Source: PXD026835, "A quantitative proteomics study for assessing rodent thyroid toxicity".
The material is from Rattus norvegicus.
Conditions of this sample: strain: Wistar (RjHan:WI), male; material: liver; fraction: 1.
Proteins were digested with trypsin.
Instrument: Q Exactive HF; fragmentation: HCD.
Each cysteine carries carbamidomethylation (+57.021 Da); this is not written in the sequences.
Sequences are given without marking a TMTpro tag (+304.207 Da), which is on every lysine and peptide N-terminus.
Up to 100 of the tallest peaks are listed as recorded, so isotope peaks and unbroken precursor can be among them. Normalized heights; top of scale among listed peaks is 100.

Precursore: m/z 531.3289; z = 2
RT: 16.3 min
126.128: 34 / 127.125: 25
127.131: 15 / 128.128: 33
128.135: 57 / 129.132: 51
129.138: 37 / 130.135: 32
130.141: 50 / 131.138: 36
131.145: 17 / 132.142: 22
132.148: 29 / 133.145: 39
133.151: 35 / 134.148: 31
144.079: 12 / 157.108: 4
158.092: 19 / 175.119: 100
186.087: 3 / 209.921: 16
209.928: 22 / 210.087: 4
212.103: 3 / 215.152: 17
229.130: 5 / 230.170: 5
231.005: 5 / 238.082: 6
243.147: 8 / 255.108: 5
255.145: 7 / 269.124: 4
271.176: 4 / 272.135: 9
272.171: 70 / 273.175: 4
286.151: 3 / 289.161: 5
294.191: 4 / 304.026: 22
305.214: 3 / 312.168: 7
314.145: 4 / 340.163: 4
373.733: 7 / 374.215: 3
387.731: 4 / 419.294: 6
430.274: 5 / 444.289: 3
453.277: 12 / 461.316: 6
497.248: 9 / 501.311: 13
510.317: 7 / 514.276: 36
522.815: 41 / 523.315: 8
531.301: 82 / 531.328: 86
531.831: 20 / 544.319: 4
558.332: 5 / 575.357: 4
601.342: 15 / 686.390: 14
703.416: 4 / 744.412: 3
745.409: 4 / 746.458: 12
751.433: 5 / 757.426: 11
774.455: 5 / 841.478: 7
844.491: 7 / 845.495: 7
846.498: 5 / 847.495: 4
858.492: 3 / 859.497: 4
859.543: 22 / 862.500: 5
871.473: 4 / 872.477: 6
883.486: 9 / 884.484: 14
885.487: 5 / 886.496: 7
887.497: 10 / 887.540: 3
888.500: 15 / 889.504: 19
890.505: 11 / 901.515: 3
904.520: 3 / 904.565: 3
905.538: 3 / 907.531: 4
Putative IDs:
#1 RGGQALR	confident, 99%
PTMs: only the fixed ones | Bond coverage: 6 of 6 | Protein: Phosphoglycerate mutase 1 (Pgam1, P25113) | Location: 40-46 | Precursor neutral mass: 1060.643 Da
Ion assignments: 126.128 -> tag reporter, 127.125 -> tag reporter, 127.131 -> tag reporter, 128.128 -> tag reporter, 128.135 -> tag reporter, 129.132 -> tag reporter, 129.138 -> tag reporter, 130.135 -> tag reporter, 130.141 -> tag reporter, 131.138 -> tag reporter, 131.145 -> tag reporter, 132.142 -> tag reporter, 132.148 -> tag reporter, 133.145 -> tag reporter, 133.151 -> tag reporter, 134.148 -> tag reporter, 157.108 -> y1-H2O, 158.092 -> y1-NH3, 175.119 -> y1, 271.176 -> y2-NH3, 305.214 -> intact tag, 314.145 -> internal GGQA, 387.731 -> b5++, 461.316 -> b1, 501.311 -> b2-NH3, 522.815 -> parent-NH3++, 523.315 -> parent-NH3++ M+1, 531.328 -> parent++, 531.831 -> parent++ M+1, 544.319 -> y5, 558.332 -> b3-NH3, 575.357 -> b3, 601.342 -> y6, 686.390 -> b4-NH3, 703.416 -> b4, 746.458 -> a5, 757.426 -> b5-NH3, 774.455 -> b5, 859.543 -> a6, 887.540 -> b6